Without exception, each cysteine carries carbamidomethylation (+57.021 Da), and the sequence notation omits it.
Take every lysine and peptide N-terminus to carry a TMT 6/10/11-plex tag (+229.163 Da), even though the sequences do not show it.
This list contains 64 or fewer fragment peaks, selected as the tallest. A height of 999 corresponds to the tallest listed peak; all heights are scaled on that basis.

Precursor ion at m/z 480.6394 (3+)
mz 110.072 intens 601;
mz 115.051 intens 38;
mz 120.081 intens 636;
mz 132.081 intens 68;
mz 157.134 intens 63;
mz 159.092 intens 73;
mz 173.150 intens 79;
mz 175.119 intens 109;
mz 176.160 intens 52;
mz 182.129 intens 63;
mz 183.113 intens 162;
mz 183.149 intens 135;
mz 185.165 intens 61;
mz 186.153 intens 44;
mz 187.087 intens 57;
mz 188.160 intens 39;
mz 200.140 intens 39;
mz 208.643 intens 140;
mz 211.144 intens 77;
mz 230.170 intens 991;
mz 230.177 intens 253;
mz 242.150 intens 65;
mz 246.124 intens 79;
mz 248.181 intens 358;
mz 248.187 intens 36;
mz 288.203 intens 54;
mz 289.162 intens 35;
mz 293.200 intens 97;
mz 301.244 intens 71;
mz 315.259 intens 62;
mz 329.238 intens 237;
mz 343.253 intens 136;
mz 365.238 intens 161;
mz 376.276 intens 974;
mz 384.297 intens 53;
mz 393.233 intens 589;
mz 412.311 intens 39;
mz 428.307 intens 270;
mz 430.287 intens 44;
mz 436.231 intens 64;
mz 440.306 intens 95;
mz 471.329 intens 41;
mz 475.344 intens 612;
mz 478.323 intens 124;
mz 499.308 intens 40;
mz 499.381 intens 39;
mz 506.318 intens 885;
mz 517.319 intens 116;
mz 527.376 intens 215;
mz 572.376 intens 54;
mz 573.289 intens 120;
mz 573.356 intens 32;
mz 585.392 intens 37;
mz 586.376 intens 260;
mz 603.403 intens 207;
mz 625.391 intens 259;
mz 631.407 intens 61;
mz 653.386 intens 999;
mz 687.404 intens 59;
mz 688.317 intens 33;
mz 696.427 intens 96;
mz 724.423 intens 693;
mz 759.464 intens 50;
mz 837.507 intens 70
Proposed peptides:
#1 YLFALQVK 99%
PTMs: only the fixed ones | Precursor mass error: +0.7 ppm | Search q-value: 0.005 | Species: Homo sapiens | Order taken from the database: none
Fragment annotation:
m/z 376.276: y1
m/z 475.344: y2
m/z 603.403: y3
m/z 393.233: b1
m/z 506.318: b2
m/z 653.386: b3
m/z 724.423: b4
m/z 837.507: b5
m/z 585.392: y3-H2O
m/z 586.376: y3-NH3
m/z 365.238: a1
m/z 478.323: a2
m/z 625.391: a3
m/z 696.427: a4
m/z 242.150: LQ internal
m/z 120.081: F immonium
m/z 230.170: whole tag

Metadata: Source organism: Homo sapiens. Protease: trypsin. Note that the data were acquired on Q Exactive HF with HCD fragmentation.